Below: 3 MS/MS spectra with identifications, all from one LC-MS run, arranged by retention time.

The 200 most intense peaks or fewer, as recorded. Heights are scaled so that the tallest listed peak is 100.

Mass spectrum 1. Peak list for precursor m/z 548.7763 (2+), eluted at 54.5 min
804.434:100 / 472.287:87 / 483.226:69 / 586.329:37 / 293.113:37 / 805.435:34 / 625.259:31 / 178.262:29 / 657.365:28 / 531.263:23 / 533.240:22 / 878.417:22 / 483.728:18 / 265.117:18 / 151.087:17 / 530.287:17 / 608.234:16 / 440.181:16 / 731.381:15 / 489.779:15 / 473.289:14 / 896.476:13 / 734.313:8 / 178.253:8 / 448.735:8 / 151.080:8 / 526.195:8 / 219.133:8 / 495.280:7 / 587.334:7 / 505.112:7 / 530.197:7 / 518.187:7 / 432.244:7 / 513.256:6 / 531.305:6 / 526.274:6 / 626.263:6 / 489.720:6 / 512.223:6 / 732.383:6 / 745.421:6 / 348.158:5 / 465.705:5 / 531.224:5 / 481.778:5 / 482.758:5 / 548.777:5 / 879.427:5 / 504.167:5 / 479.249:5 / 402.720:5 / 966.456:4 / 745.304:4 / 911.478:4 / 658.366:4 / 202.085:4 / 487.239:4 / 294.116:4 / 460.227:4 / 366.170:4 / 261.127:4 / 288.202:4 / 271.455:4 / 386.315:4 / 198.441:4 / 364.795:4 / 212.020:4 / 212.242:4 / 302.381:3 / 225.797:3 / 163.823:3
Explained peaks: 288.20 is y2 +RL, 472.29 is y4 +PS, 586.33 is y5 +N, 657.37 is y6 +A, 804.43 is y7 +F, 402.72 is y7++, 293.11 is b2 +YE, 440.18 is b3 +F, 625.26 is b5 +AN, 483.23 is b8++ +PSR, 608.23 is b5-NH3, 265.12 is a2, 548.78 is precursor++, 294.12 is b2 13C, 473.29 is y4 13C, 483.73 is b8++ 13C, 587.33 is y5 13C, 626.26 is b5 13C, 658.37 is y6 13C, 805.44 is y7 13C
Suggested sequence: YEFANPSRL (confidence 0.99)
Mods: none; Formula: C50H73N13O15

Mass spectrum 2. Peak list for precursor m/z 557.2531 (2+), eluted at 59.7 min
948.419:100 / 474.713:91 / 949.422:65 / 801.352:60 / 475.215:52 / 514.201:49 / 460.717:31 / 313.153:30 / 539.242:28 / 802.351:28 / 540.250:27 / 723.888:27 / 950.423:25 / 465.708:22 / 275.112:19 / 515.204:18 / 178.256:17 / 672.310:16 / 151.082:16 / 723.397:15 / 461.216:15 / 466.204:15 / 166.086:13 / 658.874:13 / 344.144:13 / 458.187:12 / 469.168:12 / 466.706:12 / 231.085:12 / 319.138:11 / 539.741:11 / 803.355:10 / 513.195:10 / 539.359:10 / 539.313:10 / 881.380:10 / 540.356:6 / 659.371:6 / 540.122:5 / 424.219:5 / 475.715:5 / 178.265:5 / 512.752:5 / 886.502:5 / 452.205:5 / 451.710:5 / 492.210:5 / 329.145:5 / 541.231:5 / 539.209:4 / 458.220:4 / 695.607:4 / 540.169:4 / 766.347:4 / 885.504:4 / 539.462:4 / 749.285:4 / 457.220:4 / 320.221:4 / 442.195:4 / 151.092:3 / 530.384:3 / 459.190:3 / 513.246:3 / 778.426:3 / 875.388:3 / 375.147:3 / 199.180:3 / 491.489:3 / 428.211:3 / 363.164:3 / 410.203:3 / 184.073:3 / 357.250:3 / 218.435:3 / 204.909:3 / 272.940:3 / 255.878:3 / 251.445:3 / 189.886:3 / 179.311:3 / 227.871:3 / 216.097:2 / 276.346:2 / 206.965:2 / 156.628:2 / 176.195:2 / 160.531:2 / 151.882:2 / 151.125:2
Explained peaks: 166.09 is y1 +F, 313.15 is y2 +F, 442.20 is y3 +E, 875.39 is y7, 457.22 is b4, 672.31 is b6 +SQ, 801.35 is b7 +E, 948.42 is b8 +F, 474.71 is b8++, 465.71 is b8-H2O++, 466.20 is b8-NH3++, 216.10 is int(SQ), 492.21 is int(SQEF), 466.71 is b8-NH3++ 13C, 475.22 is b8++ 13C, 475.72 is b8++ 13C2, 802.35 is b7 13C, 803.36 is b7 13C2, 949.42 is b8 13C, 950.42 is b8 13C2
Suggested sequence: THFASQEFF (confidence 0.99)
Mods: none; Formula: C53H68N12O15

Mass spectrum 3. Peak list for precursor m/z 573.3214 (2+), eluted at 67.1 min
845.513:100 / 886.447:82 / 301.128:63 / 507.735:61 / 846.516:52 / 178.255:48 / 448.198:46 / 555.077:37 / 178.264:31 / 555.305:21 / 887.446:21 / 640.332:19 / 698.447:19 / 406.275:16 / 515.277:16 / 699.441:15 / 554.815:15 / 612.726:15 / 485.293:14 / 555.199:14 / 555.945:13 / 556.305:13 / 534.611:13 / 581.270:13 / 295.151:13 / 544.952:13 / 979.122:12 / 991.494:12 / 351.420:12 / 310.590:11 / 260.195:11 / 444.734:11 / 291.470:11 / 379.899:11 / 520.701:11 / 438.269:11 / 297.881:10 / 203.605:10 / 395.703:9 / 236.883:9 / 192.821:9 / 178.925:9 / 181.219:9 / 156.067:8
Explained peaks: 260.20 is y2 +KI, 698.45 is y6, 845.51 is y7 +F, 301.13 is b2 +YH, 448.20 is b3 +F, 886.45 is b7, 846.52 is y7 13C, 887.45 is b7 13C
Suggested sequence: YHFPELVKI (confidence 0.90)
Mods: none; Formula: C57H84N12O13

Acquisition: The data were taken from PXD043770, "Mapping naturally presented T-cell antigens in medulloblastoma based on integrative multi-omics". The sample was prepared from Homo sapiens. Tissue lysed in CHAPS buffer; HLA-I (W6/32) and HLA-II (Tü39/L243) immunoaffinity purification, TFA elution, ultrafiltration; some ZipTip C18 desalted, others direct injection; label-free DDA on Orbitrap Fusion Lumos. The sample: material: brain tumor tissue; clinical group: medulloblastoma; extract: HLA class I immunoprecipitation (W6/32). Note that the peptides were measured with no protease digestion. Instrument = Orbitrap Fusion Lumos; fragmentation = CID.